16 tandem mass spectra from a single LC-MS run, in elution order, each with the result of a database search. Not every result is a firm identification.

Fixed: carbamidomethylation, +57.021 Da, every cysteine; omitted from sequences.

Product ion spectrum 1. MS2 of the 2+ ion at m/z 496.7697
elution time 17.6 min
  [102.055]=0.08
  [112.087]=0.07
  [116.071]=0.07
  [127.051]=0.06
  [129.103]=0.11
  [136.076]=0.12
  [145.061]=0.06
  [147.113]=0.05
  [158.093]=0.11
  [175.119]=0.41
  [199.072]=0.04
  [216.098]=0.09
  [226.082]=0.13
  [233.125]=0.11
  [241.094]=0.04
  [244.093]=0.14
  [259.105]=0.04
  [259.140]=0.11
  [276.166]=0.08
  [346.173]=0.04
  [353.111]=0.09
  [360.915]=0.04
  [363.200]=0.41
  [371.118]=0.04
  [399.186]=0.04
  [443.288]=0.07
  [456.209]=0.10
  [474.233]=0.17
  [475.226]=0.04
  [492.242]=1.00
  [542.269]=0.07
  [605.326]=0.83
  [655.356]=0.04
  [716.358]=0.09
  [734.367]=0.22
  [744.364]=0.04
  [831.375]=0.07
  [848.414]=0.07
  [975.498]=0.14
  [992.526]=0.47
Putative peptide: RQQELYR
Reliability: 0.90
Alternatives: none
Matched intensity: 23%
Annotation: 175.119 y1, 542.269 b4, 655.356 b5, 158.093 y1-NH3, 346.173 y5-NH3++, 992.526 parent, 102.055 immonium E, 112.087 immonium R-NH3, 136.076 immonium Y
Another precursor seems to contribute: GSNEIESTR, charge 2, m/z 496.74; its peaks: 145.061 b2, 259.105 b3, 276.166 y2, 363.200 y3, 492.242 y4, 605.326 y5, 734.367 y6, 848.414 y7

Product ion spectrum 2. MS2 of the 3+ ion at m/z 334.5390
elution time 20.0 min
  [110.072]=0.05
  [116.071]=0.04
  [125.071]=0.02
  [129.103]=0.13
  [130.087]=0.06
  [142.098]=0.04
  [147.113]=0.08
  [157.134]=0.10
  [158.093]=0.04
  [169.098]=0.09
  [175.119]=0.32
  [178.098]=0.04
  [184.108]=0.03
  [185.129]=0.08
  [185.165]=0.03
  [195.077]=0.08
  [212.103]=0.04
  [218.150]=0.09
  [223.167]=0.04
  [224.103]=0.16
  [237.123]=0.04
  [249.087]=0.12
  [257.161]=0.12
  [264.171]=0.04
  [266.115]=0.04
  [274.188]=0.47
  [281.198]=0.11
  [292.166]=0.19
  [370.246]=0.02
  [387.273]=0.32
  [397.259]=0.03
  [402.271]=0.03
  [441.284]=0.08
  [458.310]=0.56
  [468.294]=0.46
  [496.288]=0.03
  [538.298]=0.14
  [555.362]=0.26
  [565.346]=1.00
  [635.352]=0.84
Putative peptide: TKAEAVALAK
Reliability: 0.90
Alternatives: none
Matched intensity: 6%
Annotation: 147.113 y1, 218.150 y2, 402.271 y4, 129.103 y1-H2O, 130.087 y1-NH3

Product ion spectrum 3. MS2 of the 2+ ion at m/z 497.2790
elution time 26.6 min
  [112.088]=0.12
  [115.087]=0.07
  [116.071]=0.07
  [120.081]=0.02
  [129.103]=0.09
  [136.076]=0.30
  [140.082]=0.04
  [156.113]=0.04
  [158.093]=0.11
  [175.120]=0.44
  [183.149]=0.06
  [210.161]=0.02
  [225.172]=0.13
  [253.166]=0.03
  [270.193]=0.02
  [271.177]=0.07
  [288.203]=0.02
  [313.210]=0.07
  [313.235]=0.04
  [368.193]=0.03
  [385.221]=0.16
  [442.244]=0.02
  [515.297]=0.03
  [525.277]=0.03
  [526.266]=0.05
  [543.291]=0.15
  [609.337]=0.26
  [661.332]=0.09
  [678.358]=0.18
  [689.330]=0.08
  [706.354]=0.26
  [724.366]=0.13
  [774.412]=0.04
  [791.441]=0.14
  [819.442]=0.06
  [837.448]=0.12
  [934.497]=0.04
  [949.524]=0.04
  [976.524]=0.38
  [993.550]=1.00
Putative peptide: RLDGTYIR
Reliability: 0.99
Alternatives: none
Matched intensity: 76%
Annotation: 175.120 y1, 288.203 y2, 609.337 y5, 724.366 y6, 837.448 y7, 270.193 b2, 385.221 b3, 442.244 b4, 543.291 b5, 706.354 b6, 819.442 b7, 158.093 y1-NH3, 271.177 y2-NH3, 253.166 b2-NH3, 368.193 b3-NH3, 525.277 b5-H2O, 526.266 b5-NH3, 689.330 b6-NH3, 515.297 a5, 678.358 a6, 791.441 a7, 993.550 parent, 112.088 immonium R-NH3, 136.076 immonium Y

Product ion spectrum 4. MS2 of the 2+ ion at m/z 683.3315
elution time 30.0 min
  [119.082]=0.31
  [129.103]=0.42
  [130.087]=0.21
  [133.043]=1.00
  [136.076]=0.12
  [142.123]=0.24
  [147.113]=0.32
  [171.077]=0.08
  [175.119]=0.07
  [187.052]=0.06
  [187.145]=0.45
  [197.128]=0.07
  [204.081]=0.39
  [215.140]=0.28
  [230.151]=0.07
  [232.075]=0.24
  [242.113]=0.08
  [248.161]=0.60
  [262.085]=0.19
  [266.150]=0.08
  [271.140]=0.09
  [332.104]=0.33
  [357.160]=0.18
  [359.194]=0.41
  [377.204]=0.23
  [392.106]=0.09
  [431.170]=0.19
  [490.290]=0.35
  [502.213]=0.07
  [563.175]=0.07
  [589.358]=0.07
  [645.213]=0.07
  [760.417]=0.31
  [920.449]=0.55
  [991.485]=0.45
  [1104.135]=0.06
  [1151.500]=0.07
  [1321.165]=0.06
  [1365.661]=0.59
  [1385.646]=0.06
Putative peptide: ITCACGNVIETK
Reliability: 0.99
Alternatives: none
Matched intensity: 85%
Annotation: 147.113 y1, 248.161 y2, 377.204 y3, 490.290 y4, 589.358 y5, 760.417 y7, 920.449 y8, 991.485 y9, 1151.500 y10, 215.140 b2, 129.103 y1-H2O, 130.087 y1-NH3, 230.151 y2-H2O, 359.194 y3-H2O, 197.128 b2-H2O, 357.160 b3-H2O, 187.145 a2, 1365.661 parent, 204.081 int(CA-CO), 232.075 int(CA), 262.085 int(TC), 271.140 int(GNV), 332.104 int(CGN), 392.106 int(CAC), 431.170 int(CGNV), 133.043 immonium C(cam)

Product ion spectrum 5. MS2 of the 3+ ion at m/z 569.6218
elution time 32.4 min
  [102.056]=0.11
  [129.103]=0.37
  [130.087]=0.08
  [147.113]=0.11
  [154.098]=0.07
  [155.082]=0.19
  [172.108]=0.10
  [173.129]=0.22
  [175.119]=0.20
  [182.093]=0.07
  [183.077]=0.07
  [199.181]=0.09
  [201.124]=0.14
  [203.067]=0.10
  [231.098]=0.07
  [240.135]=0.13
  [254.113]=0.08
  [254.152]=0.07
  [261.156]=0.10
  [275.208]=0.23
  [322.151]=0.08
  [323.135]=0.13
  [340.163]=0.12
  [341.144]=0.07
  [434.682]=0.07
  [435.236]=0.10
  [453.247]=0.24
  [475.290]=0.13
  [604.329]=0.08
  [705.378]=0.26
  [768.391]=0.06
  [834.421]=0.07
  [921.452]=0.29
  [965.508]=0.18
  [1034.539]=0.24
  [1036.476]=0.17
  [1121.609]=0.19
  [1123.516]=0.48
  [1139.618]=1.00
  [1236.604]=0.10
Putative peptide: QAASLLSDSETEAEKK
Reliability: 0.99
Alternatives: none
Matched intensity: 57%
Annotation: 147.113 y1, 275.208 y2, 475.290 y4, 604.329 y5, 705.378 y6, 834.421 y7, 921.452 y8, 1036.476 y9, 1123.516 y10, 1236.604 y11, 129.103 y1-H2O, 130.087 y1-NH3, 182.093 b2-H2O, 183.077 b2-NH3, 254.113 b3-NH3, 340.163 b4-H2O, 341.144 b4-NH3, 453.247 b5-H2O, 768.391 b8-H2O, 172.108 a2, 173.129 int(SL-CO), 201.124 int(SL), 203.067 int(SD), 231.098 int(ET), 102.056 immonium E

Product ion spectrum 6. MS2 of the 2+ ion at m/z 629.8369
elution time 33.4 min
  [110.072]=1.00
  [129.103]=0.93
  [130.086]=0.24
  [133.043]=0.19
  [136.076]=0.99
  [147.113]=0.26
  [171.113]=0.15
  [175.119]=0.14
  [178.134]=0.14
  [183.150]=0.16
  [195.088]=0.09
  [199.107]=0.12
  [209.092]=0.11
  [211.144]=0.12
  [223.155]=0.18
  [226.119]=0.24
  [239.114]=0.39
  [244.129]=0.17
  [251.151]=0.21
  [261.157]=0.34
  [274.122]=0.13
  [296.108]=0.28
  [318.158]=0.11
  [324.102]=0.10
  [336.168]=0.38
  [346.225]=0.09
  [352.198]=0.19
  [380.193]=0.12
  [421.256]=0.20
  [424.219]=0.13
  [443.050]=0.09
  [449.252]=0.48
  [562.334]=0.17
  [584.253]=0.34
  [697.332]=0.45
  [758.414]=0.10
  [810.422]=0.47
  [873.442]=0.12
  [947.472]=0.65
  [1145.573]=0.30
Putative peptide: IPTHIICYNK
Reliability: 0.99
Alternatives: none
Matched intensity: 89%
Annotation: 147.113 y1, 261.157 y2, 424.219 y3, 584.253 y4, 697.332 y5, 810.422 y6, 947.472 y7, 1145.573 y9, 211.144 b2, 449.252 b4, 562.334 b5, 129.103 y1-H2O, 130.086 y1-NH3, 244.129 y2-NH3, 183.150 a2, 421.256 a4, 171.113 int(PT-CO), 199.107 int(PT), 223.155 int(HI-CO), 239.114 int(TH), 251.151 int(HI), 274.122 int(IC), 296.108 int(CY-CO), 318.158 int(PTH-H2O), 324.102 int(CY), 336.168 int(PTH), 352.198 int(THI), 110.072 immonium H, 133.043 immonium C(cam), 136.076 immonium Y

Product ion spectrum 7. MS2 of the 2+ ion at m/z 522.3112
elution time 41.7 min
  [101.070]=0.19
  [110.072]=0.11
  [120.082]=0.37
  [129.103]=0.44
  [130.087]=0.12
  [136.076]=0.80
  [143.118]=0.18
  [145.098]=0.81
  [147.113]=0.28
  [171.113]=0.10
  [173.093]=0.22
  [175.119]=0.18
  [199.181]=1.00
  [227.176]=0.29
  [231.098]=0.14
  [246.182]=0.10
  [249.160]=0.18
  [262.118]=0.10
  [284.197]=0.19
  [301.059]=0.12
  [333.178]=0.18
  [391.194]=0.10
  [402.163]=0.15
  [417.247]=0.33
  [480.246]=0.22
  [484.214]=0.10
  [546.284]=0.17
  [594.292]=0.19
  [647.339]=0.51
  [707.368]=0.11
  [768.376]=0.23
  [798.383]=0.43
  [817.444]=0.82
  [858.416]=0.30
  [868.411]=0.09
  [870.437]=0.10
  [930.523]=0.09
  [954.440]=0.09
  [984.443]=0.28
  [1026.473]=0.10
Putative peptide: ILGITEGNVK
Reliability: 0.99
Alternatives: none
Matched intensity: 43%
Annotation: 147.113 y1, 246.182 y2, 417.247 y4, 546.284 y5, 647.339 y6, 817.444 y8, 930.523 y9, 227.176 b2, 284.197 b3, 129.103 y1-H2O, 130.087 y1-NH3, 199.181 a2, 402.163 int(TEGN)
Another precursor seems to contribute: TAYINFGEK, charge 2, m/z 521.77; its peaks: 173.093 b2, 333.178 y3, 480.246 y4, 594.292 y5, 870.437 y7

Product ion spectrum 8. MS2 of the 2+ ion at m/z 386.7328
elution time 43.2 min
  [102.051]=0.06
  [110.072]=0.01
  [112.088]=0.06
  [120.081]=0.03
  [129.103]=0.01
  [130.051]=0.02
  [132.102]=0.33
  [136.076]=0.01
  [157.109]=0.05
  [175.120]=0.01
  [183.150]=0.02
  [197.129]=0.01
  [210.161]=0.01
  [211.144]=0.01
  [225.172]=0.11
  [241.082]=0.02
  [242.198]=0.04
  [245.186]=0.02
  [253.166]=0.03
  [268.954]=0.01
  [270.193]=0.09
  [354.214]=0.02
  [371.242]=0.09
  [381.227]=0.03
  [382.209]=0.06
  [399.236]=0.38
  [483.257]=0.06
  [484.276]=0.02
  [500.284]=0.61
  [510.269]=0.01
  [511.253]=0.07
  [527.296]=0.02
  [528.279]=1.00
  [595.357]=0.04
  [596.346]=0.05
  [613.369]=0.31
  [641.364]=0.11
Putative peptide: QALNTLI
Reliability: 0.60
Alternatives: none
Annotation: 132.102 y1, 245.186 y2, 528.279 b5, 641.364 b6, 510.269 b5-H2O, 511.253 b5-NH3, 500.284 a5, 613.369 a6

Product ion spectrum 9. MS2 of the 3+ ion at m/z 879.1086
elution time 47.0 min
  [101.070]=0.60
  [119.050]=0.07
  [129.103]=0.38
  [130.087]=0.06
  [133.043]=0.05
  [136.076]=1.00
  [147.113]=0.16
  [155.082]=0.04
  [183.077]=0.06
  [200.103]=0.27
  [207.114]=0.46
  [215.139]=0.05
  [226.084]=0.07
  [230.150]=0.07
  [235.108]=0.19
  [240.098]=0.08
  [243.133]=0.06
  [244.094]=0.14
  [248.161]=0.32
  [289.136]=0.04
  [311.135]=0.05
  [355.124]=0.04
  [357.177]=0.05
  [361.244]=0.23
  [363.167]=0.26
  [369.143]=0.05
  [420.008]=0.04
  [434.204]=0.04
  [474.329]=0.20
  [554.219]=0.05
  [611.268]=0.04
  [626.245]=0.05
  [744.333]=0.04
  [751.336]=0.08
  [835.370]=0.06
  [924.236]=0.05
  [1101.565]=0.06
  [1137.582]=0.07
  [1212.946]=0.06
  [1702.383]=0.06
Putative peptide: YAQAQNELEACKQQEQEILLTK
Reliability: 0.90
Alternatives: none
Matched intensity: 83%
Annotation: 147.113 y1, 248.161 y2, 361.244 y3, 474.329 y4, 1101.565 y18++, 235.108 b2, 363.167 b3, 434.204 b4, 129.103 y1-H2O, 130.087 y1-NH3, 230.150 y2-H2O, 207.114 a2, 200.103 int(AQ), 215.139 int(LT), 226.084 int(NE-H2O), 243.133 int(EL), 244.094 int(NE), 289.136 int(CK), 357.177 int(NEL), 101.070 immonium Q, 133.043 immonium C(cam), 136.076 immonium Y

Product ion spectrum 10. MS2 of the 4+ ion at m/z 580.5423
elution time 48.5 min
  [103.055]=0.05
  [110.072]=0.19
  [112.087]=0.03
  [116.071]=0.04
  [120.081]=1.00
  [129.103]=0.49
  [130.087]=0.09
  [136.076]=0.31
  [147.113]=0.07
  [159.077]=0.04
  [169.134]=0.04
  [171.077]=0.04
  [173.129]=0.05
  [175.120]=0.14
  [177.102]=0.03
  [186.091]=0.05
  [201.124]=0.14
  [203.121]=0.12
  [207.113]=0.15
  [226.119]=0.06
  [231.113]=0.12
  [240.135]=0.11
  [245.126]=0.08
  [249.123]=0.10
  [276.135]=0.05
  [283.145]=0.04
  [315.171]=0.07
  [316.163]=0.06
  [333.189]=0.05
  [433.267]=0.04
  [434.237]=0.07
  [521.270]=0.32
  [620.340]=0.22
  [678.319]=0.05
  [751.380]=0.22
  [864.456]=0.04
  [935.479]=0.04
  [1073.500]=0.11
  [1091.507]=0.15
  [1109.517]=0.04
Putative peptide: EKPEHAGSVSSFQALMVSTASR
Reliability: 0.90
Alternatives: none
Matched intensity: 55%
Annotation: 175.120 y1, 333.189 y3, 434.237 y4, 521.270 y5, 620.340 y6, 751.380 y7, 864.456 y8, 1109.517 b11, 245.126 y2-NH3, 316.163 y3-NH3, 240.135 b2-H2O, 1091.507 b11-H2O, 159.077 int(AS), 276.135 int(FQ), 110.072 immonium H, 112.087 immonium R-NH3, 120.081 immonium F

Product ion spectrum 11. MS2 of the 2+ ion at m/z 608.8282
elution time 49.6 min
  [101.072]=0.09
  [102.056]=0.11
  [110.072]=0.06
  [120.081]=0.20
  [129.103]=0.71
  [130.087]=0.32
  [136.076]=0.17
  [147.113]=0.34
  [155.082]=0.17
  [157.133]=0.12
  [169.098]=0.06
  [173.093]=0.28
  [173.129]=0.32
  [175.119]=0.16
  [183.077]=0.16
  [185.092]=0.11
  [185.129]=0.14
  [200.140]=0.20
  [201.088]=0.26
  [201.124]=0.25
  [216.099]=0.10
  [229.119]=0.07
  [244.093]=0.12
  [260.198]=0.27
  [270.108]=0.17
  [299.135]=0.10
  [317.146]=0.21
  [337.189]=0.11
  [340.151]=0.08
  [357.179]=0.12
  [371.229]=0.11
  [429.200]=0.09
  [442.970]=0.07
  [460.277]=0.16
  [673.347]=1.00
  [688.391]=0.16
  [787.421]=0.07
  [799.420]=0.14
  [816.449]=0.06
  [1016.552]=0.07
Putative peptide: EASLQDIAEIK
Reliability: 0.99
Alternatives: none
Matched intensity: 47%
Annotation: 147.113 y1, 260.198 y2, 460.277 y4, 688.391 y6, 816.449 y7, 201.088 b2, 129.103 y1-H2O, 130.087 y1-NH3, 371.229 y3-H2O, 799.420 y7-NH3, 183.077 b2-H2O, 270.108 b3-H2O, 102.056 a1, 173.093 a2, 357.179 int(LQD), 429.200 int(DIAE), 101.072 immonium Q

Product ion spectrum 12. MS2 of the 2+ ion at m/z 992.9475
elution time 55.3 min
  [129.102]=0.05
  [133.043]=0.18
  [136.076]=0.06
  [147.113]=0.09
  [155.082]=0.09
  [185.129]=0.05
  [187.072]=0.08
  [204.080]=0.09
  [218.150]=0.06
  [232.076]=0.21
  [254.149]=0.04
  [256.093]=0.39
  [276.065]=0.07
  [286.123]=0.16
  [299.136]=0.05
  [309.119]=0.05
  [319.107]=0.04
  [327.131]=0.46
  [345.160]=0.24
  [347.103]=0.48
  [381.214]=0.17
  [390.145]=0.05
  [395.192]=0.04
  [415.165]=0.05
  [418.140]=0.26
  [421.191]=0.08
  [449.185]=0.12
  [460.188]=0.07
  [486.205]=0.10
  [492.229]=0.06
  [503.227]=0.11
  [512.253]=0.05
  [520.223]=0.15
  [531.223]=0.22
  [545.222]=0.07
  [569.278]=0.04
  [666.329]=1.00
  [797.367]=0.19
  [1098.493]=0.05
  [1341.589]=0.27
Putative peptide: ADCALIGGETAEMPGMYAK
Reliability: 0.99
Alternatives: none
Matched intensity: 78%
Annotation: 147.113 y1, 218.150 y2, 381.214 y3, 512.253 y4, 569.278 y5, 666.329 y6, 797.367 y7, 1098.493 y10, 1341.589 y13, 187.072 b2, 347.103 b3, 418.140 b4, 531.223 b5, 129.102 y1-H2O, 319.107 a3, 390.145 a4, 503.227 a5, 155.082 int(PG), 185.129 int(AL), 204.080 int(CA-CO), 232.076 int(CA), 276.065 int(DC), 286.123 int(MPG), 345.160 int(CAL), 415.165 int(EMPG), 449.185 int(PGMY), 460.188 int(DCAL), 520.223 int(PGMYA), 133.043 immonium C(cam), 136.076 immonium Y

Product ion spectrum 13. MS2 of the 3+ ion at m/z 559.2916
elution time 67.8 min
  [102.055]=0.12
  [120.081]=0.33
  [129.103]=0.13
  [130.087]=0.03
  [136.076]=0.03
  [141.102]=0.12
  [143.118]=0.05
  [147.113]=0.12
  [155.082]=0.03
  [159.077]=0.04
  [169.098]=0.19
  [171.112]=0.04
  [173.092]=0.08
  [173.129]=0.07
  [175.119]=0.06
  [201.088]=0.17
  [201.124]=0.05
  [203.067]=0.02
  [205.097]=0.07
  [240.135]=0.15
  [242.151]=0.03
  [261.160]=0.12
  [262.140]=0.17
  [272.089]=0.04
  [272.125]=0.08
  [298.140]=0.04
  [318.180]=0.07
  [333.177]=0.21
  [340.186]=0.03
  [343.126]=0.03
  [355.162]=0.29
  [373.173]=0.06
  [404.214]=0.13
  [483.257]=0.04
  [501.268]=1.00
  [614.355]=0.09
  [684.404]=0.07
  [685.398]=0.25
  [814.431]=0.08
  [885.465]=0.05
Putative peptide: ASDSLFGLAEALPAADK
Reliability: 0.99
Alternatives: none
Matched intensity: 87%
Annotation: 147.113 y1, 262.140 y2, 333.177 y3, 404.214 y4, 501.268 y5, 614.355 y6, 814.431 y8, 885.465 y9, 159.077 b2, 129.103 y1-H2O, 130.087 y1-NH3, 483.257 y5-H2O, 343.126 b4-H2O, 141.102 int(PA-CO), 143.118 int(GL-CO), 169.098 int(PA), 171.112 int(GL), 173.092 int(AE-CO), 173.129 int(SL-CO), 201.088 int(AE), 201.124 int(SL), 203.067 int(SD), 205.097 int(FG), 240.135 int(PAA), 242.151 int(GLA), 261.160 int(LF), 272.125 int(AEA), 318.180 int(LFG), 355.162 int(PAAD), 102.055 immonium E, 120.081 immonium F

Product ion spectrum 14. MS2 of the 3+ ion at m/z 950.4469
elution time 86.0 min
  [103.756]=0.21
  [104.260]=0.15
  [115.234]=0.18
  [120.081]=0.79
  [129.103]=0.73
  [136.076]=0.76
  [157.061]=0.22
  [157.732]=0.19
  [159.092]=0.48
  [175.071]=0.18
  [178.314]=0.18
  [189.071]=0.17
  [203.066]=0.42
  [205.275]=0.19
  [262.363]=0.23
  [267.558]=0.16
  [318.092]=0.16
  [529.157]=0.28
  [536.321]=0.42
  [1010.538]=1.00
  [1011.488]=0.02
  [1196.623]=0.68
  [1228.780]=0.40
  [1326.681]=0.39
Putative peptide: SDDNDGGNALFAALEYWNGGFVFNKK
Reliability: 0.60
Alternatives: none
Annotation: 536.321 y4, 1010.538 y9, 1196.623 y10, 203.066 b2, 318.092 b3, 129.103 y1-H2O, 529.157 b5-H2O, 175.071 a2, 120.081 immonium F, 136.076 immonium Y, 159.092 immonium W

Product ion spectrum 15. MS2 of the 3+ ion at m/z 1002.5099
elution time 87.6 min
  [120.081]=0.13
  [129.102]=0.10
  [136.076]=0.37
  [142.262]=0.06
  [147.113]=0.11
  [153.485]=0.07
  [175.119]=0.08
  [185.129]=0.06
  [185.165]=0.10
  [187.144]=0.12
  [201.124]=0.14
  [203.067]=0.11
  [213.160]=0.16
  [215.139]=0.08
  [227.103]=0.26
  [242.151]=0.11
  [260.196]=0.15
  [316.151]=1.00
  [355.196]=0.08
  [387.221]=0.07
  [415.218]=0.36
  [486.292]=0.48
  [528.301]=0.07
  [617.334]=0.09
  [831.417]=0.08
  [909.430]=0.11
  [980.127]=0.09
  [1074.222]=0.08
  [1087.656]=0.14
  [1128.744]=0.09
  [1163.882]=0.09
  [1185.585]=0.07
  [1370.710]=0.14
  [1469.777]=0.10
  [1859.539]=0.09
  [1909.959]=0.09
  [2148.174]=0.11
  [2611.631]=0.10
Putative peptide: SDIVIQTLSSYEEAVSVFKYEMPEIK
Reliability: 0.90
Alternatives: none
Matched intensity: 75%
Annotation: 147.113 y1, 260.196 y2, 486.292 y4, 617.334 y5, 909.430 y7, 1370.710 y11, 1469.777 y12, 203.067 b2, 316.151 b3, 415.218 b4, 528.301 b5, 129.102 y1-H2O, 185.165 int(IV-CO), 187.144 int(TL-CO), 201.124 int(LS), 213.160 int(IV), 215.139 int(TL), 227.103 int(PE), 242.151 int(IQ), 120.081 immonium F, 136.076 immonium Y

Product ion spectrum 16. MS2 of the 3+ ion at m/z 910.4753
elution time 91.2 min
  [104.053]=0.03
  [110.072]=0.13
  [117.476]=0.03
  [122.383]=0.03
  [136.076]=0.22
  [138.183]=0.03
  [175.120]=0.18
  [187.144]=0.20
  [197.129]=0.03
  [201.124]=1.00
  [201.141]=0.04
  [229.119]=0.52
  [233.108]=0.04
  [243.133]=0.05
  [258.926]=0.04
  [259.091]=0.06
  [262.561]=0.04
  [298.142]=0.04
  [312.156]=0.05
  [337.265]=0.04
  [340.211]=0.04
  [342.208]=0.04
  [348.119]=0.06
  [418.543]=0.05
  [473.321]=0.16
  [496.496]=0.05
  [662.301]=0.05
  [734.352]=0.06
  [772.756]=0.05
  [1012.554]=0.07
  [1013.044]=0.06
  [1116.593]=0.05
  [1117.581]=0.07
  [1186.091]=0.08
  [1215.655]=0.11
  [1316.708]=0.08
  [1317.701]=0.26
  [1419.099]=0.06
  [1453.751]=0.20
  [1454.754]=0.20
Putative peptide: DLLDSYIEEVVHTVSEAEINGIKR
Reliability: 0.90
Alternatives: none
Matched intensity: 68%
Annotation: 175.120 y1, 473.321 y4, 1116.593 y10, 1215.655 y11, 1316.708 y12, 1453.751 y13, 229.119 b2, 342.208 b3, 1012.554 y9-NH3, 1186.091 y21-NH3++, 201.124 a2, 243.133 int(IE), 259.091 int(EE), 110.072 immonium H, 136.076 immonium Y, 1454.754 y13 iso1

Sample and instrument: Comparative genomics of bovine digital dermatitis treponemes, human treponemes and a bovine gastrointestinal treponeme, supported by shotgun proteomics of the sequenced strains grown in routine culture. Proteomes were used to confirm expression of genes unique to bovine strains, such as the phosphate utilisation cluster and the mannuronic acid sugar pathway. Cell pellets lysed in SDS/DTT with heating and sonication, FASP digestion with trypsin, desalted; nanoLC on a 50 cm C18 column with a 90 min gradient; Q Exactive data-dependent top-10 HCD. The sample: material: cell pellet. Proteolysis was carried out with trypsin. Acquisition was done on Q Exactive.